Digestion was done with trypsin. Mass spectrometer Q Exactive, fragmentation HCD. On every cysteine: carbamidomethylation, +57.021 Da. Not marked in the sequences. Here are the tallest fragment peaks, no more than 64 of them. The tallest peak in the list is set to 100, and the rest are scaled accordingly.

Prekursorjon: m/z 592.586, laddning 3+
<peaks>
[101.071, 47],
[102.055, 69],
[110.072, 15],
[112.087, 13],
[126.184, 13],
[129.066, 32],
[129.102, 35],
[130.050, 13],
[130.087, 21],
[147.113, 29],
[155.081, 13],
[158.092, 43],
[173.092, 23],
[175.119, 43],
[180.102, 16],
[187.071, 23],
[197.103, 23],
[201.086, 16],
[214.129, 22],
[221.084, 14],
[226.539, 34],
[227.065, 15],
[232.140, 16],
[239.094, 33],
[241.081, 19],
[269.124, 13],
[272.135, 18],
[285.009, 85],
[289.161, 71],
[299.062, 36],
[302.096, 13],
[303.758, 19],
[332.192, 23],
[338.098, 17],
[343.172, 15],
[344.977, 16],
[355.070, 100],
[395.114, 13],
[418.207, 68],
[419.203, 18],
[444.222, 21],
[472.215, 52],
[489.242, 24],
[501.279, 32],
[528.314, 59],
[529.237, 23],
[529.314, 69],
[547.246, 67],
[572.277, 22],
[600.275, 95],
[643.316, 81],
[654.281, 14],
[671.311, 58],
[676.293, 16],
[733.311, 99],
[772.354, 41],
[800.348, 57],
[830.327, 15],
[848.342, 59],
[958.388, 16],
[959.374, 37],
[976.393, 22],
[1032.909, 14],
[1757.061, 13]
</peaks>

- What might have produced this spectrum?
  GREEQAEQDGEEEGGR
Estimated confidence: 0.99
Not ruled out: none

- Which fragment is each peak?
  175.119 is y1, 232.140 is y2, 289.161 is y3, 418.207 is y4, 547.246 is y5, 676.293 is y6, 733.311 is y7, 848.342 is y8, 976.393 is y9, 214.129 is b2, 343.172 is b3, 472.215 is b4, 600.275 is b5, 671.311 is b6, 800.348 is b7, 158.092 is y1-NH3, 272.135 is y3-NH3, 529.237 is y5-H2O, 830.327 is y8-H2O, 958.388 is y9-H2O, 959.374 is y9-NH3, 197.103 is b2-NH3, 654.281 is b6-NH3, 444.222 is a4, 572.277 is a5, 643.316 is a6, 772.354 is a7, 173.092 is int. AE-CO, 187.071 is int. GE, 201.086 is int. AE, 302.096 is int. DGE, 101.071 is imm Q, 102.055 is imm E, 112.087 is imm R-NH3

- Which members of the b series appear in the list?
  b2, b3, b4, b5, b6 and b7.

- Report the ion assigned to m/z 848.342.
  It is y8 at m/z 848.342: the last 8 residues (DGEEEGGR), charge 1+.

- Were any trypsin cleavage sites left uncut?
  1, located after R2.

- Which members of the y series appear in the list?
  y1, y2, y3, y4, y5, y6, y7, y8 and y9.